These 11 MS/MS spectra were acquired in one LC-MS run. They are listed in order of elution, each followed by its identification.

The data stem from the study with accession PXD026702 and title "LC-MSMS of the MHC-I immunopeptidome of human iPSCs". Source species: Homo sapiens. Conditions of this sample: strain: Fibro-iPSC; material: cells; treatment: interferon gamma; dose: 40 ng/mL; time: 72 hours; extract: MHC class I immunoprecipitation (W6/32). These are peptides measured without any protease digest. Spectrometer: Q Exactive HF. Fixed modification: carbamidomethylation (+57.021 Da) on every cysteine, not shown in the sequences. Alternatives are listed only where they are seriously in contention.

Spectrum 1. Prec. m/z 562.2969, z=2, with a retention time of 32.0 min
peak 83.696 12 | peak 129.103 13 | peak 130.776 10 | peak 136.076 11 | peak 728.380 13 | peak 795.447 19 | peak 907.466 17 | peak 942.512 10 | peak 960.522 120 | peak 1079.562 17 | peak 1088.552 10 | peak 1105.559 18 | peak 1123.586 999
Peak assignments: 795.447: y6; 728.380: b6; 942.512: b8; 907.466: y7-NH3; 1123.586: parent; 136.076: Y immonium
Peptide call: AQERSRLTY
Reliability: 90%
Alternative assignments: -
Intensity explained: 84%; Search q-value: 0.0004; Observed mass: 1122.579 Da

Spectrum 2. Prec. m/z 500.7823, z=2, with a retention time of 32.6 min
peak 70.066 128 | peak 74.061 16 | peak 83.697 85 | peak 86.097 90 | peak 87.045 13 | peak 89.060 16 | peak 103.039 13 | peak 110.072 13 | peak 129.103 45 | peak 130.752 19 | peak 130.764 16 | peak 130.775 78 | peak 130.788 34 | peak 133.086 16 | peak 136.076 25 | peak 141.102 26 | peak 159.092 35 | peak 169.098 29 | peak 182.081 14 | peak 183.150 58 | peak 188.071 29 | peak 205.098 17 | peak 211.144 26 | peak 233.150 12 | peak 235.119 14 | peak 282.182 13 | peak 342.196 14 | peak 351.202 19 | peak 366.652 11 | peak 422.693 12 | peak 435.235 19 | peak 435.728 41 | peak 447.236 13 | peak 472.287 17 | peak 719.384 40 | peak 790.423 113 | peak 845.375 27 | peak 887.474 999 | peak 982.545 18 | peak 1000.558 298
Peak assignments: 205.098: y1; 447.236: y3; 719.384: y6; 790.423: y7; 887.474: y8; 211.144: b2; 282.182: b3; 435.235: y8-H2O(2+); 435.728: y8-NH3(2+); 183.150: a2; 1000.558: parent; 141.102: int. PA-CO; 169.098: int. PA; 70.066: P immonium; 86.097: L/I immonium; 159.092: W immonium
Peptide call: LPAGSKKNW
Reliability: 99%
Alternative assignments: -
Intensity explained: 77%; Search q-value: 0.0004; Observed mass: 999.550 Da

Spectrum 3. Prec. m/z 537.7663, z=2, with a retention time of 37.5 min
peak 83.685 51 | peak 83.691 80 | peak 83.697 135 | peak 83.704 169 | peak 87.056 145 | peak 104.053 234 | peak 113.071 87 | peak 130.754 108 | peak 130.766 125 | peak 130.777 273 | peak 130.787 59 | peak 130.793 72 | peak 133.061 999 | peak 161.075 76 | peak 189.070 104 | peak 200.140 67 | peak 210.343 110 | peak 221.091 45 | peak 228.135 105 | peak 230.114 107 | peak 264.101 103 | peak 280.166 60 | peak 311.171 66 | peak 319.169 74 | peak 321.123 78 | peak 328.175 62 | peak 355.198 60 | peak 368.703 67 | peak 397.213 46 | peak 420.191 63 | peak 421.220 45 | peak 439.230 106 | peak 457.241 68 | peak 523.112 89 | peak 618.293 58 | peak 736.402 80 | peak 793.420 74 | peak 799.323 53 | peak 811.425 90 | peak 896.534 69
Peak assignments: 133.061: y1; 264.101: y2; 321.123: y3; 420.191: y4; 618.293: y6; 228.135: b2; 457.241: b4; 811.425: b8; 311.171: b3-H2O; 439.230: b4-H2O; 736.402: b7-H2O; 793.420: b8-H2O; 200.140: a2; 161.075: int. GM-CO; 189.070: int. GM; 230.114: int. TQ; 355.198: int. PTVG; 87.056: N immonium; 104.053: M immonium
Peptide call: QVTQPTVGMN
Reliability: 99%
Alternative assignments: -
Intensity explained: 59%; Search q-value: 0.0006; Observed mass: 1073.518 Da

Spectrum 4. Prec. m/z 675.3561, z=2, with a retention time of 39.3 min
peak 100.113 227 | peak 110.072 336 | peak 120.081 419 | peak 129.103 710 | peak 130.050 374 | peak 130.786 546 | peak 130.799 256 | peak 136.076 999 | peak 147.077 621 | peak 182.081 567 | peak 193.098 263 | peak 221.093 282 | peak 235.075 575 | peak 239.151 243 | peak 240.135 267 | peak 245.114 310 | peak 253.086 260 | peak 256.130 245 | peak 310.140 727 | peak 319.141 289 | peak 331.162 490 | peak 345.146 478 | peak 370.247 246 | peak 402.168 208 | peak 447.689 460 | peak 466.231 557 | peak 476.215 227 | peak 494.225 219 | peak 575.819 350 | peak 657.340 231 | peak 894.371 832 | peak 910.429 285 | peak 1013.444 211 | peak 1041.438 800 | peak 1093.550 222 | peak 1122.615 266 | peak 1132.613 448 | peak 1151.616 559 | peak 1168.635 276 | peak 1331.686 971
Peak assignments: 182.081: y1; 1093.550: y9; 370.247: b3; 1168.635: b10; 239.151: b2-H2O; 240.135: b2-NH3; 910.429: b8-NH3; 1151.616: b10-NH3; 575.819: b10-H2O(2+); 136.076: Y immonium
Peptide call: QKIQDAQDKLY
Reliability: 90%
Alternative assignments: -
Intensity explained: 24%; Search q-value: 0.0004; Observed mass: 1348.698 Da

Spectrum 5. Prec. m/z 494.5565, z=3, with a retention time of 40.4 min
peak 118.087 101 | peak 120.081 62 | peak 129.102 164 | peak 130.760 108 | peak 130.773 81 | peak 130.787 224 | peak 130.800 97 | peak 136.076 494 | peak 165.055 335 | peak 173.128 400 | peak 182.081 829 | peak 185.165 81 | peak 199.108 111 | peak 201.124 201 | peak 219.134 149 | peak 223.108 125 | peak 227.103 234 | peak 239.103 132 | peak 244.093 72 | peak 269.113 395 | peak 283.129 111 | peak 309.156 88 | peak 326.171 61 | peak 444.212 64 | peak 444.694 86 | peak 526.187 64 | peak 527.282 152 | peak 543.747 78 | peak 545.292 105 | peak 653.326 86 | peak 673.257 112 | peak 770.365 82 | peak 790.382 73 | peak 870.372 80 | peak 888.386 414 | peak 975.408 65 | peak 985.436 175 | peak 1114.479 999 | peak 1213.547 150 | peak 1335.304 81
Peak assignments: 182.081: y1; 269.113: y2; 888.386: b8; 444.694: b8(2+); 985.436: b9; 1114.479: b10; 1213.547: b11; 199.108: b2-NH3; 870.372: b8-H2O; 227.103: int. PE; 326.171: int. PEV; 120.081: F immonium; 136.076: Y immonium
Peptide call: SKFSHDADPEVSY
Reliability: 90%
Alternative assignments: -
Intensity explained: 54%; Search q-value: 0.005; Observed mass: 1480.648 Da

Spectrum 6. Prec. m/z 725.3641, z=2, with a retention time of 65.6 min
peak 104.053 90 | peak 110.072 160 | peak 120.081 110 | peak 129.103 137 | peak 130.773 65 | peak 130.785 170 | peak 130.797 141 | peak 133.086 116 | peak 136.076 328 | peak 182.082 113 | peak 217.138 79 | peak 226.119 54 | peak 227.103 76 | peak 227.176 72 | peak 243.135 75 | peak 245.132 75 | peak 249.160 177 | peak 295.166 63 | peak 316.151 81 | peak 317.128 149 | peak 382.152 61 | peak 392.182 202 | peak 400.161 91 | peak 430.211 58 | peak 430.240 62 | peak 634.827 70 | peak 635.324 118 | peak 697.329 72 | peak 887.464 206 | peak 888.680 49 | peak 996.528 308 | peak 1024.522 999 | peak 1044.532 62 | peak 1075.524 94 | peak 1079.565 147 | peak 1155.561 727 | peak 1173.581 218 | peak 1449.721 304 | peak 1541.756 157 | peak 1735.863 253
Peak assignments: 182.082: y1; 295.166: y2; 1044.532: y8; 1173.581: y9; 887.464: b7; 1024.522: b8; 1155.561: b9; 634.827: b10(2+); 635.324: y10-NH3(2+); 249.160: a2; 996.528: a8; 1449.721: parent; 217.138: int. ML-CO; 243.135: int. IE; 245.132: int. ML; 104.053: M immonium; 110.072: H immonium; 136.076: Y immonium
Peptide call: YIEDRPLHMLY
Reliability: 99%
Alternative assignments: -
Intensity explained: 63%; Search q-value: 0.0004; Observed mass: 1448.714 Da

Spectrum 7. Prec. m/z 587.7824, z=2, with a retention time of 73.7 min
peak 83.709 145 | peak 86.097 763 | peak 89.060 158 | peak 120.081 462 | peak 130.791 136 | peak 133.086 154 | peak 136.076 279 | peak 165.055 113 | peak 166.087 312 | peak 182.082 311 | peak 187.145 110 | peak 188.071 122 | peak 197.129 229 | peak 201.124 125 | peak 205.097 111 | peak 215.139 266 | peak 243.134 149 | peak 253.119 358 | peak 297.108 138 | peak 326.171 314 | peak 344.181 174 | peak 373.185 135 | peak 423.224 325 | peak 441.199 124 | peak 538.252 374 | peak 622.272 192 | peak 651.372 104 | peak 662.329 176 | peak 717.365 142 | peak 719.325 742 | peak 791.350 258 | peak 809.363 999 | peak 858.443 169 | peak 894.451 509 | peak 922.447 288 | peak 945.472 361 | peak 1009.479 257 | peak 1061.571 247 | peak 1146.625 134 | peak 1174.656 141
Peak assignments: 166.087: y1; 253.119: y2; 662.329: b5; 809.363: b6; 922.447: b7; 1009.479: b8; 791.350: b6-H2O; 858.443: b7-CH4SO; 894.451: a7; 86.097: L/I immonium; 120.081: F immonium
Peptide call: TQREFM[+15.9949]LSF
Reliability: 99%
Alternative assignments: -
Intensity explained: 43%; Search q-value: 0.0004; Observed mass: 1173.550 Da
Likely co-fragmented peptide: LTELPPLDDY [z=2] - 182.082: y1; 215.139: b2; 297.108: y2; 344.181: b3; 622.272: y5; 651.372: b6; 719.325: y6

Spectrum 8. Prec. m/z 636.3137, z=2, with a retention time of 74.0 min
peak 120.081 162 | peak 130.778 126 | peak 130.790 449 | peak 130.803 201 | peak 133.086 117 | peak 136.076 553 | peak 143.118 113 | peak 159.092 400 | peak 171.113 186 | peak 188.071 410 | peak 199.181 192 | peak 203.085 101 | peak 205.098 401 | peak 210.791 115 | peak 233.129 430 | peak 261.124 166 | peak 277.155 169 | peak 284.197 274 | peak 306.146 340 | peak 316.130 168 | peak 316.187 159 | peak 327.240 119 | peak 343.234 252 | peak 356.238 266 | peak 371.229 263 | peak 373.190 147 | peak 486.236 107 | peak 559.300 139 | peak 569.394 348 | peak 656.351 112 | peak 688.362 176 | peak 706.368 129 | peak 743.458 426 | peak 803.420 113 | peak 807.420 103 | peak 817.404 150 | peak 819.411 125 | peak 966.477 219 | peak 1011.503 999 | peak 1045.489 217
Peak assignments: 205.098: y1; 306.146: y2; 817.404: y6; 1011.503: y8; 261.124: b2; 819.411: b7; 966.477: b8; 233.129: a2; 559.300: int. PPHQV; 656.351: int. PPPHQV; 706.368: int. PPHQVF; 120.081: F immonium; 136.076: Y immonium; 159.092: W immonium
Peptide call: YPPPHQVFTW
Reliability: 99%
Alternative assignments: -
Intensity explained: 45%; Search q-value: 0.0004; Observed mass: 1270.613 Da

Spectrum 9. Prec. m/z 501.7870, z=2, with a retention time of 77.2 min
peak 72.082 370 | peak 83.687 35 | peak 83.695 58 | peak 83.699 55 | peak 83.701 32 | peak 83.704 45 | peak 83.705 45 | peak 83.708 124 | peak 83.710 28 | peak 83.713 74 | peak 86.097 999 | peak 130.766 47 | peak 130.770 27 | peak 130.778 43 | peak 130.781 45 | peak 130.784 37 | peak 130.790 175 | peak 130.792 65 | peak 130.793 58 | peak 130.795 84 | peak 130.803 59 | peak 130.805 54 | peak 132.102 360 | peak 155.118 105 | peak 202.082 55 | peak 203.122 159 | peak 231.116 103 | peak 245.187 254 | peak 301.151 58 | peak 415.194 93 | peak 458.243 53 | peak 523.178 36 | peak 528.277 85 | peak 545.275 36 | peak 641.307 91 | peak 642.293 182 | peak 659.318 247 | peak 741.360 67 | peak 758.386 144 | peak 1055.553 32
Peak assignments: 132.102: y1; 245.187: y2; 231.116: b2; 458.243: b4; 545.275: b5; 659.318: b6; 758.386: b7; 641.307: b6-H2O; 642.293: b6-NH3; 741.360: b7-NH3; 203.122: a2; 202.082: int. NS; 301.151: int. SNV; 415.194: int. NSNV; 72.082: V immonium; 86.097: L/I immonium
Peptide call: VMLNSNVLL
Reliability: 99%
Alternative assignments: -
Intensity explained: 69%; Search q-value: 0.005; Observed mass: 1001.559 Da

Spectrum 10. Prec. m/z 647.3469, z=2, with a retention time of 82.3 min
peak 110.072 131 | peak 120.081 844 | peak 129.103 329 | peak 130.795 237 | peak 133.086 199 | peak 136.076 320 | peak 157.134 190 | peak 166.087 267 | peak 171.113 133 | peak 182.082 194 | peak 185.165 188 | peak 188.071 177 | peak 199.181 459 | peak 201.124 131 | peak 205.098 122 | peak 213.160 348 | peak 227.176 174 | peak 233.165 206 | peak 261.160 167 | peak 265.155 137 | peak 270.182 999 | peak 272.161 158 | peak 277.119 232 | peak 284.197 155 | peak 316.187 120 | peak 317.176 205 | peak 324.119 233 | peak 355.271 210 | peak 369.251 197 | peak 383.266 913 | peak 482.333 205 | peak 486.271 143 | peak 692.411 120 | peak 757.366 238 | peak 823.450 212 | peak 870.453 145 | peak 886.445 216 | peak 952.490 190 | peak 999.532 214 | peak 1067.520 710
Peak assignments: 182.082: y1; 692.411: y5; 823.450: y6; 952.490: y7; 1067.520: y8; 227.176: b2; 886.445: b7; 999.532: b8; 199.181: a2; 136.076: Y immonium
Peptide call: LLDEMQRLLY
Reliability: 99%
Alternative assignments: -
Intensity explained: 26%; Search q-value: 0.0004; Observed mass: 1292.679 Da

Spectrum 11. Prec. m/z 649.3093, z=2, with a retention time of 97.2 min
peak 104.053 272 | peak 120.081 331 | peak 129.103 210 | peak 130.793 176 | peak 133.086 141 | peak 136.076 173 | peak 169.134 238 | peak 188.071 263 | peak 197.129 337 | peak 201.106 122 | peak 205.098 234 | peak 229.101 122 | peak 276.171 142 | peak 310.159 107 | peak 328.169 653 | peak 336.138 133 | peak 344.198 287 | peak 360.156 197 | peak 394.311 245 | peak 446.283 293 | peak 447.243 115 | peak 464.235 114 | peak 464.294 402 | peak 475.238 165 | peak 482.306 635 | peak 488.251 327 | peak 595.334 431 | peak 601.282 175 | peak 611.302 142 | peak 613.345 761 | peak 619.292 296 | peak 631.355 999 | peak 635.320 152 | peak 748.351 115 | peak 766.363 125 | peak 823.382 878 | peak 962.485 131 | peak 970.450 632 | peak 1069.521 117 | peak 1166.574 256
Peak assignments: 205.098: y1; 336.138: y2; 464.235: y3; 611.302: y4; 823.382: y6; 970.450: y7; 1069.521: y8; 1166.574: y9; 229.101: b2; 328.169: b3; 475.238: b4; 962.485: b8; 310.159: b3-H2O; 201.106: a2; 447.243: a4; 344.198: int. PVF; 360.156: int. FPD; 488.251: int. PDFK; 619.292: int. PDFKM; 104.053: M immonium; 120.081: F immonium
Peptide call: MPVFPDFKMW
Reliability: 99%
Alternative assignments: -
Intensity explained: 48%; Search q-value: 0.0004; Observed mass: 1296.604 Da